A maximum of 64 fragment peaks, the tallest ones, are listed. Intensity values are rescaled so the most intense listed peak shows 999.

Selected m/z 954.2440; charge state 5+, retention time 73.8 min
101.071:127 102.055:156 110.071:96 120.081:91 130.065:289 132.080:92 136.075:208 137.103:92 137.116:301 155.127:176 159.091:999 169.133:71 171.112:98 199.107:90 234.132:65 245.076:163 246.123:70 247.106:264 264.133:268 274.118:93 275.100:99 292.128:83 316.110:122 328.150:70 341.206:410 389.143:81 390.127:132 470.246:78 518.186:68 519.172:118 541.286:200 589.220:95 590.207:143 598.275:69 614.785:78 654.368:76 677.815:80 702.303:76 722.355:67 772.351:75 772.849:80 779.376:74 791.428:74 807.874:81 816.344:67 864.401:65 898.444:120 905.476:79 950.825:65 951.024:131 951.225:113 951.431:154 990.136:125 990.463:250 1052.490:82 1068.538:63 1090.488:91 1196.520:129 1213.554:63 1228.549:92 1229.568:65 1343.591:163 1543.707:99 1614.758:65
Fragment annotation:
y1	155.127
y2	341.206
y3	470.246
y4	541.286
y5	654.368
y6	791.428
y7	905.476
y8	1068.538
y9	1228.549
y9^2+	614.785
y10	1343.591
y12	1543.707
y12^2+	772.351
y13	1614.758
y13^2+	807.874
y24^3+	990.136
y27^3+	1090.488
b2	292.128
b10	1213.554
y1-H2O	137.116
b2-H2O	274.118
b2-NH3	275.100
b3-H2O	389.143
b3-NH3	390.127
b4-H2O	518.186
b4-NH3	519.172
b5-H2O	589.220
b5-NH3	590.207
b6-H2O	702.303
b7-H2O	816.344
b10-NH3	1196.520
b10-H2O^2+	598.275
a1	101.071
a2	264.133
precursor-NH3^5+	950.825
int PT-CO	171.112
int PT	199.107
int DE	245.076
int EPT	328.150
imm. E	102.055
imm. H	110.071
imm. F	120.081
imm. Y	136.075
imm. W	159.091
y12^2+ M+1	772.849
precursor-NH3^5+ M+1	951.024
precursor-NH3^5+ M+2	951.225
precursor-NH3^5+ M+3	951.431
y24^3+ M+1	990.463
Best match: QYDEALNK[Label:13C(6)15N(2)]QDWVDGEPTEAEK[Label:13C(6)15N(2)]DFWELASLDC[Carbamidomethyl]YNHLAEWK[Label:13C(6)15N(2)]
Probability correct: 90%
PTMs: a heavy SILAC label on K8, a heavy SILAC label on K21, carbamidomethylation on C31 and a heavy SILAC label on K39 | Elemental formula: C194[13C]18H300N46[15N]6O71S | Calculated monoisotopic mass: 4766.1610 Da | Precursor mass error: +4.7 ppm | Explained intensity: 81% | From protein: DNA-dependent protein kinase catalytic subunit (PRKDC, P78527) | Protein positions: 2971-3009 | Precursor neutral mass: 4766.184 Da | Order not shown by the fragments: Q1-Y2, D3-D10, W11-V12, D13-E15, P16-L26, S28-L29

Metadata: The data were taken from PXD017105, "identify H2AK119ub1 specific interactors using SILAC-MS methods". Sampled organism(s): Homo sapiens. Conditions of this sample: strain: HEK293T; material: nuclear extract pull-down; extract: mononucleosome pull-down, in-gel digest; bait: H2AK119ub1 mononucleosome and unmodified H2A mononucleosome mixed. The enzyme used for digestion was trypsin. Setup: Q Exactive, HCD.